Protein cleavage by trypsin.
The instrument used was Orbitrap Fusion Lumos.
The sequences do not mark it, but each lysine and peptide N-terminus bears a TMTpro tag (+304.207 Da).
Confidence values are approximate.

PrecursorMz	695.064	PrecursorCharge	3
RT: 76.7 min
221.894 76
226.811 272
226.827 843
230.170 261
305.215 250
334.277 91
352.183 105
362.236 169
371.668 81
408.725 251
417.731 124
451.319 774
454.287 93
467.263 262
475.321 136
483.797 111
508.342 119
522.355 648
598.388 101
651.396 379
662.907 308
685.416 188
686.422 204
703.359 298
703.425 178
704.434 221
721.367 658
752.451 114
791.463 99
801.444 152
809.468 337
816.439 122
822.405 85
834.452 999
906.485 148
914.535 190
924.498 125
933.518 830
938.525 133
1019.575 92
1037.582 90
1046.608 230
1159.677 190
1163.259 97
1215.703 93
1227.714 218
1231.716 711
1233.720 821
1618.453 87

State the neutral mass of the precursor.
In daltons, 2082.170, from (m/z − 1.00728) × 3.

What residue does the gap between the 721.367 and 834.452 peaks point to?
The match is leucine or isoleucine (L/I): gap 113.085, residue mass 113.084.

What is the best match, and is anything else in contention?
EGETLVLLDGTEAK
Confidence: very high, 99%
Runners-up: none

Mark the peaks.
834.45 is b5, 933.52 is b6, 451.32 is y1, 1231.72 is y9-H2O, 721.37 is b4, 522.36 is y2, 651.40 is y3, 809.47 is y5, 703.36 is b4-H2O, 305.22 is intact tag, 1046.61 is b7, 1159.68 is b8, 906.49 is y6-H2O, 924.50 is y6, 816.44 is b5-H2O, 752.45 is y4, 791.46 is y5-H2O, 1019.58 is y7-H2O, 1037.58 is y7

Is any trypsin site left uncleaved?
No site was missed.

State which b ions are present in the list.
b4, b5, b6, b7 and b8.

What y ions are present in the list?
y1, y2, y3, y4, y5, y6 and y7.

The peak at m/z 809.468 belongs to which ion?
m/z 809.468, ion y5, the last 5 residues (GTEAK), charge 1+.